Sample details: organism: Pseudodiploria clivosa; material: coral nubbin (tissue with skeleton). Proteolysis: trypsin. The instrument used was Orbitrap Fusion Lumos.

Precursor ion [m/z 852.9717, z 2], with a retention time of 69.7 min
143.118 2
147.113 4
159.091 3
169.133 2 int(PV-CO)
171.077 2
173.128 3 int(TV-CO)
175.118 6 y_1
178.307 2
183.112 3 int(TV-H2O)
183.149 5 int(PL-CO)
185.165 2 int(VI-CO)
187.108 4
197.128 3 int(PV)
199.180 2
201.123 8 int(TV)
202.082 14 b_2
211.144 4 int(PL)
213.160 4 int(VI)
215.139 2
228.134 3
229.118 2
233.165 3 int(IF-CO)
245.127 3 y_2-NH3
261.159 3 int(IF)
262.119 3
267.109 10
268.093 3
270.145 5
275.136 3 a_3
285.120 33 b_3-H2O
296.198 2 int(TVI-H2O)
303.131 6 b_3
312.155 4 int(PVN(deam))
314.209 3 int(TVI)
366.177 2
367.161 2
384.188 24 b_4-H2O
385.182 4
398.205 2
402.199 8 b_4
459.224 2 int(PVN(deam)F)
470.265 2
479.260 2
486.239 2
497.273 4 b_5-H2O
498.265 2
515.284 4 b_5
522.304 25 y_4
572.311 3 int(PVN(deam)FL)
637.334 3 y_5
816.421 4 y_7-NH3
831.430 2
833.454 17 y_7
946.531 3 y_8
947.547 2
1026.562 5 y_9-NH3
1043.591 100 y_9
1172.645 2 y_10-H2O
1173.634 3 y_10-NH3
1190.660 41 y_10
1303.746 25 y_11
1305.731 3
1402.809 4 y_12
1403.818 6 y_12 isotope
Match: NSTVIFPLPVN(deam)FLSR
Confidence: 98%
Modified residues: deamidation on N11 | Monoisotopic mass: 1703.9247 Da | Share of listed intensity explained: 84% | Neutral mass: 1703.929 Da